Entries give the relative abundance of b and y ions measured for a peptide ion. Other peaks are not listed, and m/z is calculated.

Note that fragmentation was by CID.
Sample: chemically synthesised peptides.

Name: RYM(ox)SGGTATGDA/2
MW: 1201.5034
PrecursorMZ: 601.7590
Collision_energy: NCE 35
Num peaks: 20
205.082 40 y2
262.103 70 y3
363.151 180 y4
420.687 10 b8++
434.188 90 y5
467.207 80 b3
471.211 180 b9++
499.722 20 b10++
535.236 40 y6
554.239 60 b4
557.235 999 b11++
611.261 40 b5
649.279 20 y8
668.282 30 b6
736.311 60 y9
769.330 150 b7
840.367 400 b8
883.346 20 y10
941.415 290 b9
998.436 100 b10

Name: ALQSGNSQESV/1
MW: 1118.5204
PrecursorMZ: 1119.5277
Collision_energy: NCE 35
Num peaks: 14
400.219 40 b4
457.241 110 b5
462.219 50 y4
549.251 60 y5
571.283 140 b6
658.315 270 b7
663.294 140 y6
720.316 240 y7
786.374 320 b8
807.348 979 y8
915.417 999 b9
935.406 679 y9
1002.449 599 b10
1048.491 100 y10

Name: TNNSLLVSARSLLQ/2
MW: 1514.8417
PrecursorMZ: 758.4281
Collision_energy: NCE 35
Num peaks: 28
260.160 120 y2
330.141 10 b3
417.173 20 b4
460.277 60 y4
493.803 20 y9++
528.793 10 b10++
530.257 60 b5
572.309 10 b11++
616.378 220 y5
628.852 80 b12++
643.341 100 b6
650.883 10 y12++
685.394 340 b13++
687.415 250 y6
707.904 110 y13++
742.409 100 b7
774.447 999 y7
829.441 40 b8
873.515 569 y8
900.479 40 b9
986.599 500 y9
1056.580 160 b10
1099.683 80 y10
1143.612 50 b11
1186.715 50 y11
1256.696 410 b12
1300.758 30 y12
1369.780 360 b13

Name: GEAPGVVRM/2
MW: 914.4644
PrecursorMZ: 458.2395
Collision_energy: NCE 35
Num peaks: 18
150.058 10 y1
187.071 220 b2
258.108 260 b3
306.159 90 y2
329.689 999 y6++
355.161 30 b4
365.207 669 y7++
383.714 80 b8++
405.228 160 y3
412.183 10 b5
429.729 30 y8++
504.296 30 y4
511.251 110 b6
561.318 60 y5
610.320 80 b7
658.370 639 y6
729.408 100 y7
766.421 40 b8

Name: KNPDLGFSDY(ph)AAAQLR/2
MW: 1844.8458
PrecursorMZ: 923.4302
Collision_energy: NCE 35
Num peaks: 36
288.203 30 y2
416.262 90 y3
455.225 200 b4
487.299 150 y4
537.734 10 y9++
558.336 140 y5
568.309 110 b5
609.247 20 b10++
625.330 40 b6
629.373 130 y6
644.766 40 b11++
680.284 20 b12++
696.321 60 y12++
715.803 30 b13++
753.835 70 y13++
772.399 140 b7
779.832 10 b14++
802.361 999 y14++
836.374 40 b15++
859.431 529 b8
872.403 430 y7
974.458 220 b9
987.430 140 y8
1074.462 689 y9
1217.487 30 b10
1221.530 260 y10
1278.551 829 y11
1288.525 50 b11
1359.562 70 b12
1391.635 619 y12
1430.599 90 b13
1506.662 70 y13
1558.657 60 b14
1603.715 649 y14
1671.741 70 b15
1717.758 40 y15

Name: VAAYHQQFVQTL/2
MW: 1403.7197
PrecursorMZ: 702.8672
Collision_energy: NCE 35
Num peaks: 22
233.150 100 y2
361.208 190 y3
460.277 60 y4
473.233 40 b8++
500.764 10 y8++
522.767 100 b9++
542.272 50 b5
582.296 20 y9++
586.796 310 b10++
607.345 80 y5
617.814 30 y10++
637.320 519 b11++
670.331 70 b6
735.404 20 y6
798.389 180 b7
863.462 20 y7
945.458 400 b8
1000.521 30 y8
1044.526 999 b9
1163.584 20 y9
1172.585 470 b10
1234.621 20 y10

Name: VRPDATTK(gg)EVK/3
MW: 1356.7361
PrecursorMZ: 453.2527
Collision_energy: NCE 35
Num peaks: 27
147.113 200 y1
188.116 30 y3++
234.632 40 b4++
246.181 410 y2
256.177 370 b2
270.150 100 b5++
309.184 150 y4++
320.674 519 b6++
353.230 150 b3
359.708 739 y5++
371.198 130 b7++
375.224 619 y3
410.232 719 y6++
445.751 500 y7++
468.257 799 b4
492.267 250 b8++
503.264 70 y8++
539.294 949 b5
551.791 220 y9++
556.788 679 b9++
606.323 999 b10++
617.362 759 y4
629.841 40 y10++
640.341 500 b6
718.409 729 y5
741.389 180 b7
819.457 50 y6

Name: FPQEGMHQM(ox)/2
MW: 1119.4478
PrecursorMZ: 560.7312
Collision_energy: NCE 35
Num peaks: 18
166.053 30 y1
245.128 70 b2
294.112 60 y2
310.120 10 y5++
373.187 30 b3
414.179 20 b7++
431.171 120 y3
438.671 60 y7++
478.208 230 b8++
487.197 999 y8++
502.230 70 b4
619.233 190 y5
690.292 40 b6
748.275 130 y6
827.350 180 b7
876.334 100 y7
955.409 90 b8
973.387 30 y8

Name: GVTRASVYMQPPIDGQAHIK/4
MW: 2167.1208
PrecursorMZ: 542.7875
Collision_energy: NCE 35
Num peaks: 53
157.097 20 b2
199.132 20 y3++
234.650 30 y4++
243.145 30 b5++
256.805 10 y7+++
258.145 20 b3
260.197 130 y2
286.661 30 b6++
298.679 20 y5++
327.190 130 y6++
336.195 80 b7++
359.201 190 y10+++
384.704 20 y7++
397.256 40 y3
401.888 80 y11+++
414.246 50 b4
417.727 240 b8++
441.246 80 y8++
445.568 350 y12+++
468.293 60 y4
483.247 390 b9++
485.283 130 b5
489.772 380 y9++
499.922 779 y13+++
532.945 50 y14+++
538.298 100 y10++
561.956 30 y15+++
572.315 120 b6
585.635 30 y16+++
595.803 20 b11++
596.352 30 y5
602.328 609 y11++
636.984 110 b18+++
637.668 50 y17+++
644.329 40 b12++
653.373 230 y6
667.848 749 y12++
671.383 999 b7
674.679 30 b19+++
700.871 70 b13++
704.374 40 y19+++
749.380 509 y13++
758.385 150 b14++
768.400 60 y7
786.896 20 b15++
798.914 100 y14++
834.447 320 b8
842.430 20 y15++
881.484 40 y8
965.487 40 b9
978.537 40 y9
1075.589 20 y10
1093.546 40 b10

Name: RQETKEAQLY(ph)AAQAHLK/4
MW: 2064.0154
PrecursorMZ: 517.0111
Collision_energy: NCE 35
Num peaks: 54
147.113 20 y1
199.132 40 y3++
207.608 40 b3++
223.134 30 y6+++
234.650 30 y4++
258.132 20 b4++
260.197 150 y2
285.167 70 b2
298.679 110 y5++
322.180 50 b5++
334.198 90 y6++
362.196 10 b9+++
369.716 160 y7++
386.701 100 b6++
397.256 140 y3
408.204 70 y10+++
414.210 440 b3
422.220 150 b7++
431.883 50 y11+++
443.206 300 b10+++
466.885 60 b11+++
468.293 669 y4
474.897 20 y12+++
486.249 160 b8++
490.564 60 b12+++
491.231 210 y8++
533.251 120 b13+++
542.791 999 b9++
547.773 160 y9++
551.278 500 y14+++
556.930 50 b14+++
596.352 400 y5
602.616 759 b15+++
611.803 20 y10++
636.979 30 y16+++
640.311 360 b16+++
643.352 120 b5
647.321 150 y11++
664.306 549 b10++
667.389 260 y6
699.824 470 b11++
711.842 110 y12++
735.343 470 b12++
738.426 210 y7
772.395 50 b6
775.890 10 y13++
799.372 190 b13++
826.414 30 y14++
834.891 160 b14++
843.432 20 b7
903.420 20 b15++
971.490 10 b8
981.455 60 y8
1094.539 20 y9

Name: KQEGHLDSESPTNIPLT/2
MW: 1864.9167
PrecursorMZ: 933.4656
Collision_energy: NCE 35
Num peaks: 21
330.202 190 y3
443.286 30 y4
580.284 30 b5
693.368 60 b6
712.326 120 b13++
755.430 170 y7
768.868 999 b14++
808.395 140 b7
817.394 140 b15++
842.462 70 y8
869.418 10 y16++
873.936 689 b16++
895.427 20 b8
1024.469 120 b9
1058.536 40 y10
1111.501 120 b10
1173.563 10 y11
1309.602 20 b12
1423.645 70 b13
1480.728 20 y14
1536.729 939 b14